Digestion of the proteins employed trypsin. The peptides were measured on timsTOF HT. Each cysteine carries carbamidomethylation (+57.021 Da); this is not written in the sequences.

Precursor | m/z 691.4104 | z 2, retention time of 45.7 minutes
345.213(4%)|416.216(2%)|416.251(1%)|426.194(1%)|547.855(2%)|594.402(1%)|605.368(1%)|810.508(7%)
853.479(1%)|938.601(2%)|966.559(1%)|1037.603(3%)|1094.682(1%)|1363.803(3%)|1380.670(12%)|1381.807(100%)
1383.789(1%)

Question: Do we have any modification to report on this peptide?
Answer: No, there is none to report.

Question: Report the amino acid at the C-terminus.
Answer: Lysine (K).

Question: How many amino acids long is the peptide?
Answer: Length: 14 residues.

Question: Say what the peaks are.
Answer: y3+ 345.213; y4+ 416.251; b5-H2O+ 426.194; y11++ 547.855; y12++ 605.368; y8+ 810.508; b9+ 853.479; y9+ 938.601; b10+ 966.559; b11+ 1037.603; y11+ 1094.682; precursor+ 1381.807

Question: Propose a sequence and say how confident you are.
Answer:
1. TADGVKPALIAPTK 99%

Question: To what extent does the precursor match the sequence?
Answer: With a calculated m/z of 691.4061, the error comes to +6.2 ppm.

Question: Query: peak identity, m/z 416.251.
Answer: For m/z 416.251, the assignment is y4+: the last 4 residues (APTK), charge 1+.

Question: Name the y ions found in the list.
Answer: y3, y4, y8, y9, y11 and y12.